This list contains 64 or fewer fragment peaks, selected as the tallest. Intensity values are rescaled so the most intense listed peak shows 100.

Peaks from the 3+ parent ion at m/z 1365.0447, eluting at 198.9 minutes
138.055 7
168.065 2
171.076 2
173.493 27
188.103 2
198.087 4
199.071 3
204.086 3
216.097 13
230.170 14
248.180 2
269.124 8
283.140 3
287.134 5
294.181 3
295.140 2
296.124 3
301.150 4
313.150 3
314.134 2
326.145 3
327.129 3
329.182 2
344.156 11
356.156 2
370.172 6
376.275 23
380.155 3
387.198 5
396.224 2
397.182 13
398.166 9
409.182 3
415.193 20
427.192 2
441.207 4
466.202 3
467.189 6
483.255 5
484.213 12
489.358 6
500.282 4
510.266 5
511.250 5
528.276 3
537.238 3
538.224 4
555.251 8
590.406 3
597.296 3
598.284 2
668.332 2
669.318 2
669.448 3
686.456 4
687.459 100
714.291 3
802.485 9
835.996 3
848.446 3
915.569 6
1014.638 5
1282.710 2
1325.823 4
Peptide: NTAGAISAPSESTETIIC[Carbamidomethyl]K[TMT6plex]DEYEAPTIVLDPTIK[TMT6plex] - 90%
Modified residues: carbamidomethylation on C18, a TMT 6/10/11-plex tag on K19 and a TMT 6/10/11-plex tag on K34; Calculated mass: 4092.1230 Da; Precursor error: -2.6 ppm; Share of listed intensity explained: 70%; Bonds covered: 13 of 33; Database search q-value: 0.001; Measured neutral mass: 4092.112 Da
Peak identities: a2 188.103, b2-H2O 198.087, b2-NH3 199.071, b2 216.097, cleaved tag 230.170, b3-H2O 269.124, b3 287.134, internal PSE-H2O 296.124, internal TAGA 301.150, internal PSE 314.134, b4-H2O 326.145, b4-NH3 327.129, internal GAIS 329.182, b4 344.156, y1 376.275, a5 387.198, b5-H2O 397.182, b5-NH3 398.166, b5 415.193, y2 489.358, a6 500.282, b6-H2O 510.266, b6-NH3 511.250, b6 528.276, y3 590.406, b7-H2O 597.296, b7-NH3 598.284, b8-H2O 668.332, b8-NH3 669.318, y4-H2O 669.448, y4 687.459, y5 802.485, y6 915.569, y7 1014.638, y10 1325.823

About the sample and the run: The sample analysed here came from Sus scrofa domesticus. The sample: strain: Large White; material: myocardial tissue. The digestion used trypsin. These are HCD spectra acquired on Orbitrap Fusion.